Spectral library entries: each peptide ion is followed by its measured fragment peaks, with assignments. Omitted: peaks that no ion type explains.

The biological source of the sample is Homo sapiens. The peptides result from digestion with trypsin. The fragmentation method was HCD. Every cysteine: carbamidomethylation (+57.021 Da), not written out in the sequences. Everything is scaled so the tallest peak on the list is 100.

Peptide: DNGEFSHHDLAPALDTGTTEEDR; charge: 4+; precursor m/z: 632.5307
175.120/81 "y1+" | 185.092/25 "int TT-H2O" | 203.103/22 "int TT" | 213.052/15 "b2-NH3+" | 230.078/26 "b2+"
231.097/17 "int TE" | 282.182/16 "int LAP" | 290.146/41 "y2+" | 395.173/27 "y7-H2O++" | 397.210/73 "int DLAP"
419.188/49 "y3+" | 445.699/17 "y8-H2O++" | 511.684/19 "b9-NH3++" | 520.197/23 "b9++" | 548.230/76 "y4+"
576.739/23 "b10++" | 603.249/15 "b11-H2O++" | 603.748/35 "b11-NH3++" | 612.258/87 "b11++" | 643.795/16 "y12-H2O++"
644.300/19 "y12-H2O++ 13C" | 649.280/92 "y5+" | 660.785/37 "b12++" | 687.791/27 "b13-NH3++" | 696.304/100 "b13++"
750.327/47 "y6+" | 752.854/18 "b14++" | 753.360/19 "b14++ 13C" | 789.338/57 "y7-H2O+" | 807.348/66 "y7+"
810.356/31 "b15++" | 890.381/49 "y8-H2O+" | 908.401/25 "y8+" | 1005.409/52 "y9-H2O+" | 1039.383/15 "b9+"
1118.490/18 "y10-H2O+" | 1152.477/24 "b10+" | 1206.485/22 "b11-NH3+" | 1223.510/75 "b11+"
Confidence in the match: 99%

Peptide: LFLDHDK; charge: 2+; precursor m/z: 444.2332
84.082/9 "imm(K-NH3)" | 86.097/100 "imm(L/I)" | 110.072/20 "imm(H)" | 120.081/48 "imm(F)" | 129.103/12 "y1-H2O+"
130.087/4 "y1-NH3+" | 147.113/7 "y1+" | 225.100/2 "int DH-CO" | 233.166/39 "a2+" | 253.094/11 "int DH"
261.161/8 "b2+" | 262.139/5 "y2+" | 366.178/7 "int LDH" | 368.120/3 "int DHD" | 387.695/4 "y6++"
399.200/15 "y3+" | 481.205/6 "int LDHD" | 496.218/2 "y4-H2O+" | 514.228/10 "y4+" | 609.303/4 "y5-H2O+"
627.311/20 "y5+" | 774.381/10 "y6+"
Confidence in the match: 99%

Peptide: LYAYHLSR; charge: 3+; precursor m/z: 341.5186
86.097/100 "imm(L/I)" | 110.072/20 "imm(H)" | 112.088/6 "imm(R-NH3)" | 136.076/63 "imm(Y)" | 158.093/2 "y1-NH3+"
175.119/16 "y1+" | 207.113/14 "int YA-CO" | 223.156/3 "int HL-CO" | 235.109/5 "int YA" | 249.161/7 "a2+"
251.151/3 "int HL" | 256.651/29 "y4++" | 262.151/7 "y2+" | 301.131/3 "int YH" | 338.181/8 "y5++"
373.701/8 "y6++" | 375.236/16 "y3+" | 455.235/3 "y7++" | 512.296/15 "y4+" | 675.360/8 "y5+"
746.397/4 "y6+"
Confidence in the match: 99%